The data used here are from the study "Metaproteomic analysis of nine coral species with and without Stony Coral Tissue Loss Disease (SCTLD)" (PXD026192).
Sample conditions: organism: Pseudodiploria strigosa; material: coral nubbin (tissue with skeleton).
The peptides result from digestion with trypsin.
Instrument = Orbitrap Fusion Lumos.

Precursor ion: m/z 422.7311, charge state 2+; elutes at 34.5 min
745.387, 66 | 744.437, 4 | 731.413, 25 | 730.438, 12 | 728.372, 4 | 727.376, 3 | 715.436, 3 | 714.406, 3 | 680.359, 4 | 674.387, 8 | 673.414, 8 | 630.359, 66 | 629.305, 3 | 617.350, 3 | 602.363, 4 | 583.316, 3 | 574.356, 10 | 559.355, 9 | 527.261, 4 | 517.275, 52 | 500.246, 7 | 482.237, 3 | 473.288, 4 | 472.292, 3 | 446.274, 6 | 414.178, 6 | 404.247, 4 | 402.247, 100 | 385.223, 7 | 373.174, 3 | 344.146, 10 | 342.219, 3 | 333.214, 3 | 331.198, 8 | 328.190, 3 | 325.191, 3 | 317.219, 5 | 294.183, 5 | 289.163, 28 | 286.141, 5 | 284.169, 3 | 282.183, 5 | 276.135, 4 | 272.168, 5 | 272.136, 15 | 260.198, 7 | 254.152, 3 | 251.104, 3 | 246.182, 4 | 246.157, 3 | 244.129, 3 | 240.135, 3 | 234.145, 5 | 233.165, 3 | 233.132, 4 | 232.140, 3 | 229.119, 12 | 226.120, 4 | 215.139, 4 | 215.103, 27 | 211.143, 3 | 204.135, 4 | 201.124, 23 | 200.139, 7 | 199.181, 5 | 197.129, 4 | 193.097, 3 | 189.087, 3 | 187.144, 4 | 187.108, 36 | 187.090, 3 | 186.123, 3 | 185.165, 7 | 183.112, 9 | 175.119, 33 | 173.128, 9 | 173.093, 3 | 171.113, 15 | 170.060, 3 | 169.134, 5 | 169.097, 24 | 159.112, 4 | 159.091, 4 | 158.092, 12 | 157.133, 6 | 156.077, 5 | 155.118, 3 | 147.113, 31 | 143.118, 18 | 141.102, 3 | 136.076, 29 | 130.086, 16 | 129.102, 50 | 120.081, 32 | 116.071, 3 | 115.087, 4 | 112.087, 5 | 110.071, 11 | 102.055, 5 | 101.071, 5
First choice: VDLDIGGR
Probability correct: 99%
Also possible: none close
Chemical formula: C35H61N11O13; Monoisotopic mass: 843.4450 Da; Neutral mass: 843.448 Da; Order taken from the database: none
Fragment assignments:
mz,ion
175.119,y1 +R
232.140,y2 +G
289.163,y3 +G
402.247,y4 +I
517.275,y5 +D
630.359,y6 +L
745.387,y7 +D
215.103,b2 +VD
328.190,b3 +L
158.092,y1-NH3
272.136,y3-NH3
385.223,y4-NH3
500.246,y5-NH3
727.376,y7-H2O
187.108,a2
143.118,int IG-CO
171.113,int IG
201.124,int DL-CO
229.119,int DL
286.141,int DIG
344.146,int DLD
112.087,immonium R-NH3